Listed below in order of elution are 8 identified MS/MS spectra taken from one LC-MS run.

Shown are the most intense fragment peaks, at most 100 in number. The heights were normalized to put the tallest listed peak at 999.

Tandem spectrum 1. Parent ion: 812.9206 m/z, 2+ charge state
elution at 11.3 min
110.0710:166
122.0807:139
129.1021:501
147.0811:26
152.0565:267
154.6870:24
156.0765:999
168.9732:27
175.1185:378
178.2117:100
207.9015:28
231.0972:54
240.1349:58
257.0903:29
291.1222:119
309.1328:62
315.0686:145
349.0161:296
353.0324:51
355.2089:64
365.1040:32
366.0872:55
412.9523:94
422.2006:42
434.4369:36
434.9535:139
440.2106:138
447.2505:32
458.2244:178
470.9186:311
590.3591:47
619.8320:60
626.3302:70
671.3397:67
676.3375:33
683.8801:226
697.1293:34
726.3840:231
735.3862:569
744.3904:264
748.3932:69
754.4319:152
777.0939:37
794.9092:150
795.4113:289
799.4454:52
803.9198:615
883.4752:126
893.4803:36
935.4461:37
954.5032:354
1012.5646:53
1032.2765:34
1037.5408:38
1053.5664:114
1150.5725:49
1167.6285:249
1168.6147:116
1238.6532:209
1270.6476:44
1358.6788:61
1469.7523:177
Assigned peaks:
* 156.0765 = y1 +H
* 355.2089 = y3 +AK
* 626.3302 = y5 +RD
* 754.4319 = y6 +K
* 883.4752 = y7 +E
* 954.5032 = y8 +A
* 1053.5664 = y9 +V
* 1167.6285 = y10 +N
* 1238.6532 = y11 +A
* 619.8320 = y11 2+
* 683.8801 = y12 2+ +K
* 748.3932 = y13 2+ +E
* 458.2244 = b4
* 671.3397 = b6 +NV
* 1270.6476 = b11
* 1469.7523 = b13 +AK
* 735.3862 = b13 2+
* 440.2106 = b4-H2O
* 726.3840 = b13-H2O 2+
* 231.0972 = a2
* 803.9198 = precursor-H2O 2+
* 110.0710 = imm. H
Shortlist: {"EEKANVAEKRDAKH": "near certain"}
PTMs: none
Molecular formula: C67H113N23O24
Calculated monoisotopic mass: 1623.8329 Da
From protein: Keratin-associated protein 19-2-like isoform X1 (LOC103514844, A0A1S4EIP7)
Taxon: Diaphorina citri

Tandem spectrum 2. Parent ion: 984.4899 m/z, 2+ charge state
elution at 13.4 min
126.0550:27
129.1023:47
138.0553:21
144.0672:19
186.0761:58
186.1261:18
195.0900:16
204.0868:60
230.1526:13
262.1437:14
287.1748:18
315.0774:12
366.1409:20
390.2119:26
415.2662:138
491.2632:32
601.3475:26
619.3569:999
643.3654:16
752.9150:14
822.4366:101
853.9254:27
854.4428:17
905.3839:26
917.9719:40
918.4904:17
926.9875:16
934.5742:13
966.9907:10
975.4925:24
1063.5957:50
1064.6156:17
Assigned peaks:
* 262.1437 = y2 +KD
* 905.3839 = y8
* 195.0900 = b2 +GH
* 934.5742 = b8
* 1063.5957 = b9 +E
* 853.9254 = b15 2+
* 917.9719 = b16 2+ +K
* 975.4925 = precursor-H2O 2+
Shortlist: {"GHKVRKEVEPNETSDKD": "very likely"}
PTMs: none
Molecular formula: C81H134N26O31
Calculated monoisotopic mass: 1966.9708 Da
From protein: Neuromodulin (LOC103524910, A0A3Q0IMV4)
Taxon: Diaphorina citri

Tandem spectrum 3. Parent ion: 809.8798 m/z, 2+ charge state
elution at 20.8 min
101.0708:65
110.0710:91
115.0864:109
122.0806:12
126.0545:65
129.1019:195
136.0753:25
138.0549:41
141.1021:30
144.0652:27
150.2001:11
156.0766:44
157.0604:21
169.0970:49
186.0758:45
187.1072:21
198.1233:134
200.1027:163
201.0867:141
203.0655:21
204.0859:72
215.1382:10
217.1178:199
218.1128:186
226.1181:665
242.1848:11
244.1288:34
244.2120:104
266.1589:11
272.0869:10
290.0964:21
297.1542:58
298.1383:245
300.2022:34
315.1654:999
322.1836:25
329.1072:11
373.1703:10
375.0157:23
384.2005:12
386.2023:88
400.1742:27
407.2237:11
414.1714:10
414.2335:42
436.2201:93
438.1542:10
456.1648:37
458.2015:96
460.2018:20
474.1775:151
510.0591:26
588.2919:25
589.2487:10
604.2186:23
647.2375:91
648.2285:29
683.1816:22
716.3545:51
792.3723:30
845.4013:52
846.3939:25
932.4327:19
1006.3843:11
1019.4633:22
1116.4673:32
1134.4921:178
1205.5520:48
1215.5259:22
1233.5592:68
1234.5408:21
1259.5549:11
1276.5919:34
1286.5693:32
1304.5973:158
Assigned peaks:
* 218.1128 = y2 +QA
* 315.1654 = y3 +P
* 386.2023 = y4 +A
* 242.1848 = b2 +KL
* 414.2335 = b4 +GD
* 588.2919 = b6 +SS
* 716.3545 = b7 +Q
* 845.4013 = b8 +E
* 932.4327 = b9 +S
* 1019.4633 = b10 +S
* 1134.4921 = b11 +D
* 1233.5592 = b12 +V
* 1304.5973 = b13 +A
* 200.1027 = y2-H2O
* 201.0867 = y2-NH3
* 297.1542 = y3-H2O
* 298.1383 = y3-NH3
* 458.2015 = b9-NH3 2+
* 1116.4673 = b11-H2O
* 1286.5693 = b13-H2O
* 1276.5919 = a13
* 141.1021 = internal-AP-CO
* 169.0970 = internal-AP
* 198.1233 = internal-PQ-CO
* 203.0655 = internal-DS
* 226.1181 = internal-PQ
* 272.0869 = internal-DSS-H2O
* 290.0964 = internal-DSS
* 373.1703 = internal-LGDS
* 101.0708 = imm. Q
Shortlist: {"KLGDSSQESSDVAPQA": "near certain"}
PTMs: none
Molecular formula: C65H107N19O29
Calculated monoisotopic mass: 1617.7482 Da
From protein: Uncharacterized protein LOC103523210 (LOC103523210, A0A1S3DR14)
Taxon: Diaphorina citri

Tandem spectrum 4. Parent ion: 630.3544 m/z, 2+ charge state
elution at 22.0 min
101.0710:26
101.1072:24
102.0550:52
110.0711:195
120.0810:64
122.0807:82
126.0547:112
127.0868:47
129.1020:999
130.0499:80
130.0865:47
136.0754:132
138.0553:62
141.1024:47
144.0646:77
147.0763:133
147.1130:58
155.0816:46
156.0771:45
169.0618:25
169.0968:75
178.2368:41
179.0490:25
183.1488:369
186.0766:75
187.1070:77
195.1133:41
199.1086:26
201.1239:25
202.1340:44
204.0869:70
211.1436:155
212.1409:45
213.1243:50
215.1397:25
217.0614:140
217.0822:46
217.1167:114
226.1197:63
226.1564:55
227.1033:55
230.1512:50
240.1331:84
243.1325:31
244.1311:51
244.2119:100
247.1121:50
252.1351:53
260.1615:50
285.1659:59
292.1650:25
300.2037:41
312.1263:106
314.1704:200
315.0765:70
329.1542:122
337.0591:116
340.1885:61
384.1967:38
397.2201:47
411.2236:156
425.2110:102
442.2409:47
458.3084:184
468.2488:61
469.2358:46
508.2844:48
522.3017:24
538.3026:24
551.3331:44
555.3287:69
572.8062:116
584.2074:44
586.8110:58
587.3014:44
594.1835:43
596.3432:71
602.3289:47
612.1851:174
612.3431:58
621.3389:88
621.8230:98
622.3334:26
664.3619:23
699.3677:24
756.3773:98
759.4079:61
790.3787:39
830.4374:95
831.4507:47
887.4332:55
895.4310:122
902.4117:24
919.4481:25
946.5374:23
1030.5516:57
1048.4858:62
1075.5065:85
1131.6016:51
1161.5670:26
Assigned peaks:
* 217.1167 = y2 +PT
* 314.1704 = y3 +P
* 411.2236 = y4 +P
* 468.2488 = y5 +G
* 596.3432 = y6 +K
* 759.4079 = y7 +Y
* 830.4374 = y8 +A
* 1030.5516 = y10 +SL
* 1131.6016 = y11 +T
* 230.1512 = b2 +KT
* 664.3619 = b6
* 946.5374 = b9 +KGP
* 522.3017 = b10 2+ +P
* 102.0550 = y1-H2O
* 199.1086 = y2-H2O
* 212.1409 = b2-H2O
* 213.1243 = b2-NH3
* 101.1072 = a1
* 621.3389 = precursor-H2O 2+
* 136.0754 = imm. Y
Shortlist: {"KTSLAYKGPPPT": "near certain"}
PTMs: none
Molecular formula: C58H94N14O17
Calculated monoisotopic mass: 1258.6921 Da
From protein: PDZ and LIM domain protein Zasp-like (LOC103515161, A0A3Q0J5H7)
Taxon: Diaphorina citri

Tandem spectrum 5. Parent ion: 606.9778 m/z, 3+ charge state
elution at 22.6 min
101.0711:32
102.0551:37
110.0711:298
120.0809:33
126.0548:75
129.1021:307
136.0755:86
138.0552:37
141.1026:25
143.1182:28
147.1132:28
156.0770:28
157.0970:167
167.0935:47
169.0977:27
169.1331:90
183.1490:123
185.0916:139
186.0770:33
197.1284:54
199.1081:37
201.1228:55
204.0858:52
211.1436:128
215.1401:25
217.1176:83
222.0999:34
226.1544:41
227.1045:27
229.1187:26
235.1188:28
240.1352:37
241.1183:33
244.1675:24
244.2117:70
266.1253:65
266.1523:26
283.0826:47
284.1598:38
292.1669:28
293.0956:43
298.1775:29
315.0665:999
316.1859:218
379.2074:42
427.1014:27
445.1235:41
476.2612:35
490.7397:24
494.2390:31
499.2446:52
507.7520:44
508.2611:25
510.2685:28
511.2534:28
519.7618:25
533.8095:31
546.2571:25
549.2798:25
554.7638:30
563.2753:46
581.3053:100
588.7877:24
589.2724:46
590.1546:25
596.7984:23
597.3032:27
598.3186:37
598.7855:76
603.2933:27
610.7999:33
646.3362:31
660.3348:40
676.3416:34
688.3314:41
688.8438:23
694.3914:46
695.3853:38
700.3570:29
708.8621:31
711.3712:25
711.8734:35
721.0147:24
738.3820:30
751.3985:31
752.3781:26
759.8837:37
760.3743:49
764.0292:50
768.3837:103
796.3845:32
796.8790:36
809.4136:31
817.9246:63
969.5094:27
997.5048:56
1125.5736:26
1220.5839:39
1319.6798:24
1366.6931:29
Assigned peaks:
* 316.1859 = y3 +PLS
* 510.2685 = y5 +GH
* 581.3053 = y6 +A
* 694.3914 = y7 +I
* 711.3712 = y13 2+
* 768.3837 = y14 2+ +N
* 817.9246 = y15 2+ +V
* 185.0916 = b2 +SP
* 284.1598 = b3 +V
* 499.2446 = b5 +NT
* 563.2753 = b10 2+
* 1366.6931 = b13 +IAG
* 752.3781 = b14 2+ +H
* 201.1228 = y2-H2O
* 298.1775 = y3-H2O
* 759.8837 = y14-NH3 2+
* 809.4136 = y15-NH3 2+
* 266.1523 = b3-H2O
* 751.3985 = b7-H2O
* 490.7397 = b9-NH3 2+
* 554.7638 = b10-NH3 2+
* 610.7999 = b11-H2O 2+
* 646.3362 = b12-H2O 2+
* 157.0970 = a2
* 266.1253 = internal-AGH
* 379.2074 = internal-IAGH
* 101.0711 = imm. Q
* 110.0711 = imm. H
* 711.8734 = y13 2+ iso1
Shortlist: {"SPVNTRNNNQIAGHPLS": "near certain"}
PTMs: none
Molecular formula: C75H123N27O26
Calculated monoisotopic mass: 1817.9133 Da

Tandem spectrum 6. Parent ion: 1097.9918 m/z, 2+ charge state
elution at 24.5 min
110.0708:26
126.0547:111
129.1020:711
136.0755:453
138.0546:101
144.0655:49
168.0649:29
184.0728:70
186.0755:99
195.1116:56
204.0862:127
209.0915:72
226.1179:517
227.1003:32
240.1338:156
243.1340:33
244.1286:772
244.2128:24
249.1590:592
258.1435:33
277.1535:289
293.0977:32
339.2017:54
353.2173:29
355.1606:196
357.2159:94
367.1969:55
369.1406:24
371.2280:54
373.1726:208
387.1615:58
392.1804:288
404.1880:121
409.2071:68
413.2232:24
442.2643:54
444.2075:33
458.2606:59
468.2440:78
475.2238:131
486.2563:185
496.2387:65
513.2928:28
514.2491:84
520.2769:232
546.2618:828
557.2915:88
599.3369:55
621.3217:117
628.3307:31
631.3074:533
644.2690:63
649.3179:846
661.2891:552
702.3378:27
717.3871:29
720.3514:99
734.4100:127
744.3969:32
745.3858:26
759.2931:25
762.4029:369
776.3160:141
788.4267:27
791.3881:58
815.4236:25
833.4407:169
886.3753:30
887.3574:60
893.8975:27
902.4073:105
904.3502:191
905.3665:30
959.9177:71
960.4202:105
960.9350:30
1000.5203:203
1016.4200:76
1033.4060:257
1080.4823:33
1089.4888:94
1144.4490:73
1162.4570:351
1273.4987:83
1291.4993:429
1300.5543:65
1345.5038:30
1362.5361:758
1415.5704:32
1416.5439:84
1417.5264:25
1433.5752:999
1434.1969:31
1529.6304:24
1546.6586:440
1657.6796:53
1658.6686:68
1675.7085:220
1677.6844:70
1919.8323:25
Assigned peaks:
* 404.1880 = y3 +RND
* 475.2238 = y4 +A
* 546.2618 = y5 +A
* 661.2891 = y6 +D
* 776.3160 = y7 +D
* 1162.4570 = y10 +EEQ
* 1291.4993 = y11 +E
* 1362.5361 = y12 +A
* 1433.5752 = y13 +A
* 1546.6586 = y14 +I
* 1675.7085 = y15 +E
* 902.4073 = y16 2+ +K
* 959.9177 = y17 2+ +D
* 277.1535 = b2 +YL
* 392.1804 = b3 +D
* 520.2769 = b4 +K
* 649.3179 = b5 +E
* 762.4029 = b6 +I
* 833.4407 = b7 +A
* 387.1615 = y3-NH3
* 759.2931 = y7-NH3
* 1144.4490 = y10-H2O
* 1273.4987 = y11-H2O
* 1345.5038 = y12-NH3
* 1415.5704 = y13-H2O
* 1416.5439 = y13-NH3
* 1529.6304 = y14-NH3
* 1657.6796 = y15-H2O
* 1658.6686 = y15-NH3
* 631.3074 = b5-H2O
* 744.3969 = b6-H2O
* 815.4236 = b7-H2O
* 249.1590 = a2
* 621.3217 = a5
* 734.4100 = a6
* 240.1338 = internal-KE-H2O
* 243.1340 = internal-EI
* 244.1286 = internal-DK
* 258.1435 = internal-KE
* 353.2173 = internal-KEI-H2O
* 355.1606 = internal-DKE-H2O
* 371.2280 = internal-KEI
* 373.1726 = internal-DKE
* 413.2232 = internal-AARN
* 442.2643 = internal-KEIA
* 486.2563 = internal-LDKE
* 136.0755 = imm. Y
* 960.4202 = y17 2+ iso1
Shortlist: {"YLDKEIAAEEEQDDAARND": "near certain"}
PTMs: none
Molecular formula: C90H139N25O39
Calculated monoisotopic mass: 2193.9662 Da
From protein: ATP synthase subunit b (Q0PXW9)
Taxon: Diaphorina citri

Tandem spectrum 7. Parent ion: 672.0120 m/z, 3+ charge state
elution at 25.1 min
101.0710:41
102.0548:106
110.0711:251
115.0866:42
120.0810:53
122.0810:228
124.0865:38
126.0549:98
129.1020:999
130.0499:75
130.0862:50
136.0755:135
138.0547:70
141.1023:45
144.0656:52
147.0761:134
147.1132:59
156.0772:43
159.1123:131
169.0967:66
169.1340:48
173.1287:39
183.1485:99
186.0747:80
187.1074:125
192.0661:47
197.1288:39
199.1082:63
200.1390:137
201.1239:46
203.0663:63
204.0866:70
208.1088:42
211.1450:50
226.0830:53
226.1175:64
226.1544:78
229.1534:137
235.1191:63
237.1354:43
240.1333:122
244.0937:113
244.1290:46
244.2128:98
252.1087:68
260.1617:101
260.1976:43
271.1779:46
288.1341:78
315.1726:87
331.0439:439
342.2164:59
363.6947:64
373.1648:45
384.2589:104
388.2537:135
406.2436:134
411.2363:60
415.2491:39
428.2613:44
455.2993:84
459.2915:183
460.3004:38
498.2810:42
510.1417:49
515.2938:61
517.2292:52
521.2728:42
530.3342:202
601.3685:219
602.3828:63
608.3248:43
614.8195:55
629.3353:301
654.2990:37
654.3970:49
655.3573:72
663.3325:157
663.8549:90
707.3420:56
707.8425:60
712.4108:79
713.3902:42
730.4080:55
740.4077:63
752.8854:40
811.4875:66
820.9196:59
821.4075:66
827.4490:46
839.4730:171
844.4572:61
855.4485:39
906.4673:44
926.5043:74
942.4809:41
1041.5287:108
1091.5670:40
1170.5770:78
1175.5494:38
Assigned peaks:
* 147.0761 = y1 +Q
* 260.1617 = y2 +I
* 388.2537 = y3 +K
* 459.2915 = y4 +A
* 530.3342 = y5 +A
* 601.3685 = y6 +A
* 730.4080 = y7 +E
* 844.4572 = y8 +N
* 1175.5494 = y11 +SDE
* 187.1074 = b2 +VS
* 515.2938 = b5 +ATR
* 629.3353 = b6 +N
* 315.1726 = b6 2+
* 363.6947 = b7 2+ +P
* 839.4730 = b8 +I
* 926.5043 = b9 +S
* 1041.5287 = b10 +D
* 521.2728 = b10 2+
* 1170.5770 = b11 +E
* 707.3420 = b13 2+ +NE
* 130.0499 = y1-NH3
* 712.4108 = y7-H2O
* 713.3902 = y7-NH3
* 169.0967 = b2-H2O
* 240.1333 = b3-H2O
* 411.2363 = b8-H2O 2+
* 159.1123 = a2
* 271.1779 = internal-AAK
* 384.2589 = internal-AAKI
* 101.0710 = imm. Q
* 102.0548 = imm. E
* 707.8425 = b13 2+ iso1
Shortlist: {"VSATRNPISDENEAAAKIQ": "near certain"}
PTMs: none
Molecular formula: C83H140N26O32
Calculated monoisotopic mass: 2013.0127 Da
From protein: IQ domain-containing protein N (LOC103518168, A0A3Q0JFN5)
Taxon: Diaphorina citri

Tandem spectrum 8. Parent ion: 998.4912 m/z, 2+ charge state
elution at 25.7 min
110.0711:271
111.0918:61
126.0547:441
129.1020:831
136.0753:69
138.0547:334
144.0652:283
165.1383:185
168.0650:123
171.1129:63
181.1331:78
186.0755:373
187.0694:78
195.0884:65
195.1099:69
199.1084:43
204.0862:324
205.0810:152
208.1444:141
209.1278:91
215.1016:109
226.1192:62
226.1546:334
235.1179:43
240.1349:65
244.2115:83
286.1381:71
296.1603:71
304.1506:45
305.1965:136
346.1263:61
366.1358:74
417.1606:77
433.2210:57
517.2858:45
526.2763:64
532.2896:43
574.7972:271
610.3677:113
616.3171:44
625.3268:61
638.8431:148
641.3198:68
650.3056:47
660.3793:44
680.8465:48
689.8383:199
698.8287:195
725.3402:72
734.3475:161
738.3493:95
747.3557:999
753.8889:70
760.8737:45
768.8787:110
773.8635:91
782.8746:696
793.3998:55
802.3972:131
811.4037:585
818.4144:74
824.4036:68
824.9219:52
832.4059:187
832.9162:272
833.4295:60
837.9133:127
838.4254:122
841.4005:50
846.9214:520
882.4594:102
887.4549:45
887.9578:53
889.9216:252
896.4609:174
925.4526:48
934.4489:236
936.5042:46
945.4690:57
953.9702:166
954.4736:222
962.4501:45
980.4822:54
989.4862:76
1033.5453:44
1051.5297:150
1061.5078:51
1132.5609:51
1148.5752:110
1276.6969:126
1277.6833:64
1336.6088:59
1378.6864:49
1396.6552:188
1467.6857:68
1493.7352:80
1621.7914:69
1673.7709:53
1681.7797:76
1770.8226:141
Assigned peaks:
* 205.0810 = y2 +DA
* 304.1506 = y3 +V
* 1336.6088 = y12
* 1673.7709 = y15 +THV
* 1770.8226 = y16 +P
* 934.4489 = y17 2+ +P
* 226.1546 = b2 +KP
* 660.3793 = b6
* 1276.6969 = b11
* 638.8431 = b11 2+
* 753.8889 = b13 2+ +TE
* 1621.7914 = b14 +D
* 811.4037 = b14 2+
* 846.9214 = b15 2+ +A
* 896.4609 = b16 2+ +V
* 953.9702 = b17 2+ +D
* 187.0694 = y2-H2O
* 286.1381 = y3-H2O
* 925.4526 = y17-H2O 2+
* 208.1444 = b2-H2O
* 209.1278 = b2-NH3
* 305.1965 = b3-H2O
* 680.8465 = b12-NH3 2+
* 802.3972 = b14-H2O 2+
* 837.9133 = b15-H2O 2+
* 838.4254 = b15-NH3 2+
* 887.4549 = b16-H2O 2+
* 887.9578 = b16-NH3 2+
* 945.4690 = b17-NH3 2+
* 989.4862 = precursor-H2O 2+
* 296.1603 = internal-PPT
* 346.1263 = internal-DTE
* 417.1606 = internal-TEDA
* 433.2210 = internal-PPTH
* 532.2896 = internal-PPTHV
* 110.0711 = imm. H
* 954.4736 = b17 2+ iso1
Shortlist: {"KPPTHVRTLMDTEDAVDA": "near certain"}
PTMs: none
Molecular formula: C84H138N24O30S
Calculated monoisotopic mass: 1994.9731 Da
From protein: Uncharacterized protein LOC103505157 (LOC103505157, A0A3Q0IJC0)
Taxon: Diaphorina citri

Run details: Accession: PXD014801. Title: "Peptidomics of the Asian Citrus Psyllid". Taxon: Diaphorina citri. The samples were not digested with a protease. The experiment used Orbitrap Fusion Lumos as its mass spectrometer.